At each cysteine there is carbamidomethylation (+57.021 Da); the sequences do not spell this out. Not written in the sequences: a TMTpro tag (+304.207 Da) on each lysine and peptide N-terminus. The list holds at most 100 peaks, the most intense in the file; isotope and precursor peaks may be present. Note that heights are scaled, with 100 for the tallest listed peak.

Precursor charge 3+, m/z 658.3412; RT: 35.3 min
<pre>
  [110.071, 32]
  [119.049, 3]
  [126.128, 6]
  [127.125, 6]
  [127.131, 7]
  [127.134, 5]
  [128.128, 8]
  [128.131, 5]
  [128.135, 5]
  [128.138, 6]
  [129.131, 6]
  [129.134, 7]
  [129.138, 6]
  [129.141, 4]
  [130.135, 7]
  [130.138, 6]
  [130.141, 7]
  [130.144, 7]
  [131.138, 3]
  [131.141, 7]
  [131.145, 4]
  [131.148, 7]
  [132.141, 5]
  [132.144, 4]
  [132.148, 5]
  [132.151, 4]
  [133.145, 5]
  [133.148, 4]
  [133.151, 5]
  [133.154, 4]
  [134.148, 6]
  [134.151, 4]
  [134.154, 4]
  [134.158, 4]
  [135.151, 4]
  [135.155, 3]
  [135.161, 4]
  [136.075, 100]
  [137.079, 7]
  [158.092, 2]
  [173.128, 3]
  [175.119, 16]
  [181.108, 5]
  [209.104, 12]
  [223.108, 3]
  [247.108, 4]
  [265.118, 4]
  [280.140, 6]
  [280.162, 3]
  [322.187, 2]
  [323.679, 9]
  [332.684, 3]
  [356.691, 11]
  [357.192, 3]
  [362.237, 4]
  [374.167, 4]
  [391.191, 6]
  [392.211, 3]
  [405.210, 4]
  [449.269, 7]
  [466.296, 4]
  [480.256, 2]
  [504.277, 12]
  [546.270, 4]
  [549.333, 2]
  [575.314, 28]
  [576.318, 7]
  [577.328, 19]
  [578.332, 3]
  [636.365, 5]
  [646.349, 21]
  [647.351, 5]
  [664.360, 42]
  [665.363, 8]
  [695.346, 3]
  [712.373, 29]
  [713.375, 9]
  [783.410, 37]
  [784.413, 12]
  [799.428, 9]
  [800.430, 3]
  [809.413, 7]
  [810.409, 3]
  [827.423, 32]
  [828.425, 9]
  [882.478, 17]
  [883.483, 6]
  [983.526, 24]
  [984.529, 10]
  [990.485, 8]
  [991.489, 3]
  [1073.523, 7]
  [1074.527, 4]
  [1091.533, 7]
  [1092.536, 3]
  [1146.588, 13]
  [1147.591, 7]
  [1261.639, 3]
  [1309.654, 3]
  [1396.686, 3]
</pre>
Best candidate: GSQSYYTVAHAISER
Probability correct: 0.99
Theoretical neutral mass: 1971.9975 Da | Precursor mass error: +2.2 ppm | Bond coverage: 13 of 14 | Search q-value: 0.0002 | Precursor neutral mass: 1972.002 Da | Order taken from the database: S13-E14
Identified fragments: imm. H 110.071 | reporter ion 126.128 | reporter ion 127.125 | reporter ion 127.131 | reporter ion 127.134 | reporter ion 128.128 | reporter ion 128.131 | reporter ion 128.135 | reporter ion 128.138 | reporter ion 129.131 | reporter ion 129.134 | reporter ion 129.138 | reporter ion 129.141 | reporter ion 130.135 | reporter ion 130.138 | reporter ion 130.141 | reporter ion 130.144 | reporter ion 131.138 | reporter ion 131.141 | reporter ion 131.145 | reporter ion 131.148 | reporter ion 132.141 | reporter ion 132.144 | reporter ion 132.148 | reporter ion 132.151 | reporter ion 133.145 | reporter ion 133.148 | reporter ion 133.151 | reporter ion 133.154 | reporter ion 134.148 | reporter ion 134.151 | reporter ion 134.154 | reporter ion 134.158 | reporter ion 135.151 | reporter ion 135.155 | reporter ion 135.161 | imm. Y 136.075 | imm. Y M+1 137.079 | y1-NH3 158.092 | y1 175.119 | internal AH-CO 181.108 | internal AH 209.104 | internal YT-H2O 247.108 | internal YT 265.118 | internal AHA 280.140 | internal HAI 322.187 | y6++ 356.691 | y6++ M+1 357.192 | b1 362.237 | y3-NH3 374.167 | y3 391.191 | y7++ 392.211 | b2 449.269 | y4 504.277 | a3 549.333 | y5 575.314 | y5 M+1 576.318 | b3 577.328 | b3 M+1 578.332 | a4 636.365 | b4-H2O 646.349 | b4-H2O M+1 647.351 | b4 664.360 | b4 M+1 665.363 | y6-NH3 695.346 | y6 712.373 | y6 M+1 713.375 | y7 783.410 | y7 M+1 784.413 | a5 799.428 | a5 M+1 800.430 | b5-H2O 809.413 | b5-H2O M+1 810.409 | b5 827.423 | b5 M+1 828.425 | y8 882.478 | y8 M+1 883.483 | y9 983.526 | y9 M+1 984.529 | b6 990.485 | b6 M+1 991.489 | b7-H2O 1073.523 | b7-H2O M+1 1074.527 | b7 1091.533 | b7 M+1 1092.536 | y10 1146.588 | y10 M+1 1147.591 | b9 1261.639 | y11 1309.654 | y12 1396.686

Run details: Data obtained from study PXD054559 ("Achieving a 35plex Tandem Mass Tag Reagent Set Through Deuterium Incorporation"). Organism: Homo sapiens. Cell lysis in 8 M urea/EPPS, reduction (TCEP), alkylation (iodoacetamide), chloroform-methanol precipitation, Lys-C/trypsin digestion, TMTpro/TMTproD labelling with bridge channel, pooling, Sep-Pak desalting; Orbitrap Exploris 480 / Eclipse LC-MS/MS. Sample conditions: material: cells. Digestion: trypsin. Fragmentation was carried out by HCD.